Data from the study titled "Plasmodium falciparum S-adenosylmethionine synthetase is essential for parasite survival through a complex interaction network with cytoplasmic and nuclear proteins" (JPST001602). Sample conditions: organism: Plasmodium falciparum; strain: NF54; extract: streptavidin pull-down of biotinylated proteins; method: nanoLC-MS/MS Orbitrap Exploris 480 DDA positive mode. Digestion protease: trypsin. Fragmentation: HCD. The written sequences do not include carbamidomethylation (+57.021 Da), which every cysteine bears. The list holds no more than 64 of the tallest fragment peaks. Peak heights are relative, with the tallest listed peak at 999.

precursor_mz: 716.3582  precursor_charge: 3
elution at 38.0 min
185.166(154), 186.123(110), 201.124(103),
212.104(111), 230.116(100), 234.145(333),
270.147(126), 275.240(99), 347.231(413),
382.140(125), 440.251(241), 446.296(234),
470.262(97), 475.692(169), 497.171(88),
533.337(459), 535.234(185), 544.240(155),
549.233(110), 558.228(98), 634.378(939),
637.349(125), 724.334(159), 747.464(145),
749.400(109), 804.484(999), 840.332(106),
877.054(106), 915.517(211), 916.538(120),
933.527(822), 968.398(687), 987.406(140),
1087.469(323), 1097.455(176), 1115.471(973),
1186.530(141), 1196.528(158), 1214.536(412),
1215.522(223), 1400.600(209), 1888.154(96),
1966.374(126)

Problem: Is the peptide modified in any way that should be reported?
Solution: No reportable modification.

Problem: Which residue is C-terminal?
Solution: Lysine, symbol K.

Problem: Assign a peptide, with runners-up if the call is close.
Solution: GATEIDHEDFVEGITSVLSK
Estimated confidence: 99%
Lower-ranked matches: none found

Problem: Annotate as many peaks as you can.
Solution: [(234.145, "y2"), (347.231, "y3"), (446.296, "y4"), (533.337, "y5"), (634.378, "y6"), (747.464, "y7"), (804.484, "y8"), (933.527, "y9"), (230.116, "b3"), (724.334, "b7"), (968.398, "b9"), (1115.471, "b10"), (1214.536, "b11"), (1400.600, "b13"), (915.517, "y9-H2O"), (212.104, "b3-H2O"), (475.692, "b9-H2O 2+"), (1097.455, "b10-H2O"), (549.233, "b10-H2O 2+"), (1196.528, "b11-H2O"), (1087.469, "a10"), (201.124, "int. LS"), (382.140, "int. DHE")]

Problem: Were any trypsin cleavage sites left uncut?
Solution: No missed cleavages.